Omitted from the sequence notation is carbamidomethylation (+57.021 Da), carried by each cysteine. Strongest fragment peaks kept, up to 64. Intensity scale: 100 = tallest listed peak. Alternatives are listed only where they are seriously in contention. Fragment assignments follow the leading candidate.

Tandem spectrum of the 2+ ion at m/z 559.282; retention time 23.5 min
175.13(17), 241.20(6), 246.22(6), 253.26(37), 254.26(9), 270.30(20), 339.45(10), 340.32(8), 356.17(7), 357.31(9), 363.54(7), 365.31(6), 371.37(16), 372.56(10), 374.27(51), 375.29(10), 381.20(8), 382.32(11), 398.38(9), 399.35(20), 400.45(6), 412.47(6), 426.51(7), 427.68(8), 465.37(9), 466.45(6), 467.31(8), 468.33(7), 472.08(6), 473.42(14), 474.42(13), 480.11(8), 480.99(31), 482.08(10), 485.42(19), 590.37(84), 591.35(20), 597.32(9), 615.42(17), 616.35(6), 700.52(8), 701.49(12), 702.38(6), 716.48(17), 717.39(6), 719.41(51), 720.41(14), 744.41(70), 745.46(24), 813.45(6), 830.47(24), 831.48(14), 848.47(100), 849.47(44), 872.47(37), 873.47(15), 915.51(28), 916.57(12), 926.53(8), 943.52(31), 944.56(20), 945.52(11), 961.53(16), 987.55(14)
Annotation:
m/z 175.13: y1 +R
m/z 246.22: y2 +A
m/z 374.27: y3 +Q
m/z 590.37: y5 +SE
m/z 719.41: y6 +E
m/z 848.47: y7 +E
m/z 270.30: b2 +LR
m/z 399.35: b3 +E
m/z 615.42: b5 +ES
m/z 744.41: b6 +E
m/z 872.47: b7 +Q
m/z 943.52: b8 +A
m/z 830.47: y7-H2O
m/z 987.55: y8-NH3
m/z 253.26: b2-NH3
m/z 381.20: b3-H2O
m/z 382.32: b3-NH3
m/z 597.32: b5-H2O
m/z 926.53: b8-NH3
m/z 371.37: a3
m/z 716.48: a6
m/z 915.51: a8
m/z 375.29: y3 13C
m/z 400.45: b3 13C
m/z 591.35: y5 13C
m/z 616.35: b5 13C
m/z 720.41: y6 13C
m/z 745.46: b6 13C
m/z 831.48: y7-H2O 13C
m/z 849.47: y7 13C
m/z 873.47: b7 13C
m/z 944.56: b8 13C
Suggested sequence: LREESEQAR (confidence 99%)
Calculated mass: 1116.5523 Da | Explained intensity: 73% | Bonds covered: 7 of 8 | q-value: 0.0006 | Protein's organism: Bdellovibrio bacteriovorus | Order taken from the database: L1-R2

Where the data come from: Sample details: organism: Bdellovibrio bacteriovorus; material: cells; extract: sucrose gradient top fraction (soluble cytosolic proteins); method: LTQ Orbitrap Velos, CID, 120 min stepped gradient. Enzyme used for proteolysis: trypsin. For these spectra the fragmentation method was CID. Fragment m/z values are accurate only to about 0.5.